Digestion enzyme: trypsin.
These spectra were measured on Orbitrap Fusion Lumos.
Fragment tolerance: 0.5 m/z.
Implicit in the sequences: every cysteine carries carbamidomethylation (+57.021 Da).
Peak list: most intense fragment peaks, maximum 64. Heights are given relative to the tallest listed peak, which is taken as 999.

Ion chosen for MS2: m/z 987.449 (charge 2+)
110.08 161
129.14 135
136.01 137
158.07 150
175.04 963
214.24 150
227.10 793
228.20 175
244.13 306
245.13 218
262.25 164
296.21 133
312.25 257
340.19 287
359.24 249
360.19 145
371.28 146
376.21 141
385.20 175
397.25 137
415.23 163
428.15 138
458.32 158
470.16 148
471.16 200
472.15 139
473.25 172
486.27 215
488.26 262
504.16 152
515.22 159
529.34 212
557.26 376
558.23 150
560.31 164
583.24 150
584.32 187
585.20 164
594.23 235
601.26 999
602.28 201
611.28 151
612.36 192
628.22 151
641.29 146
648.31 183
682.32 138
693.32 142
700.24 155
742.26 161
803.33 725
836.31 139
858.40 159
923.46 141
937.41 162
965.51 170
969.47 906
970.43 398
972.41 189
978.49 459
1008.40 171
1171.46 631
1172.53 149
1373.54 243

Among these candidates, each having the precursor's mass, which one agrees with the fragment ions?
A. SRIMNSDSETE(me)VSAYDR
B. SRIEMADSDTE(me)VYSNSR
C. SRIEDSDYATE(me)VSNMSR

Best fit: C

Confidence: 90%
Annotation: 601.26 is b5; 175.04 is y1; 227.10 is b2-NH3; 803.33 is b7; 1171.46 is y10; 978.49 is parent-H2O++; 244.13 is b2; 340.19 is b3-NH3; 1373.54 is y12; 594.23 is y5; 486.27 is b4; 602.28 is b5 13C; 584.32 is b5-NH3; 1008.40 is y9; 262.25 is y2; 937.41 is y8; 458.32 is a4; 158.07 is y1-NH3; 583.24 is b5-H2O; 1172.53 is y10 13C; 641.29 is b11++; 693.32 is y6; 376.21 is y3-NH3; 836.31 is y7; 136.01 is imm(Y)